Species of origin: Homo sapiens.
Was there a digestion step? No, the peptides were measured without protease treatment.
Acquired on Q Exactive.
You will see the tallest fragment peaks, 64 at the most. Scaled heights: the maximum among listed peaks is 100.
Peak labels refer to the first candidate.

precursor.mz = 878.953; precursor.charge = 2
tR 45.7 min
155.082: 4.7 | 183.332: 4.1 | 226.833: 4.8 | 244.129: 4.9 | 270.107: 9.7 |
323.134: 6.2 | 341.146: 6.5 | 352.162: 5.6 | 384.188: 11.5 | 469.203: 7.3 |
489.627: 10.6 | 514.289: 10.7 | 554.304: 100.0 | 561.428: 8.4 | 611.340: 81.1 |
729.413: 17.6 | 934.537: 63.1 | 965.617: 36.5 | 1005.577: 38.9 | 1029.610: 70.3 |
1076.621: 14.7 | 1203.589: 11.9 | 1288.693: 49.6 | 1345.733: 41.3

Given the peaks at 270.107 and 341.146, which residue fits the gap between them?
Subtraction gives 71.039, which matches the residue mass of alanine (A) (71.037).

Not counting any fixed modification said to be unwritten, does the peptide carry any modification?
None.

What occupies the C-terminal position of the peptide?
Q = glutamine.

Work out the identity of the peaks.
244.129 (y2 +PQ), 554.304 (y5 +PGR), 934.537 (y9), 1005.577 (y10 +A), 1076.621 (y11 +A), 1288.693 (y13 +PD), 1345.733 (y14 +G), 155.082 (b2 +GP), 270.107 (b3 +D), 341.146 (b4 +A), 469.203 (b6 +AG), 1203.589 (b14), 323.134 (b4-H2O)

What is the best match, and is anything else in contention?
GPDAAGPDAAGPLLPGRPQ
Estimated probability: 0.99

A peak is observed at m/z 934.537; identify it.
The peak at m/z 934.537 belongs to y9, i.e. the last 9 residues (GPLLPGRPQ), charge 1+.

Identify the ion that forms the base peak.
What appears at m/z 554.304 is y5, namely the last 5 residues (PGRPQ), charge 1+.

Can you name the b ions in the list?
b2, b3, b4, b6 and b14.

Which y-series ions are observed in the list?
y2, y5, y9, y10, y11, y13 and y14.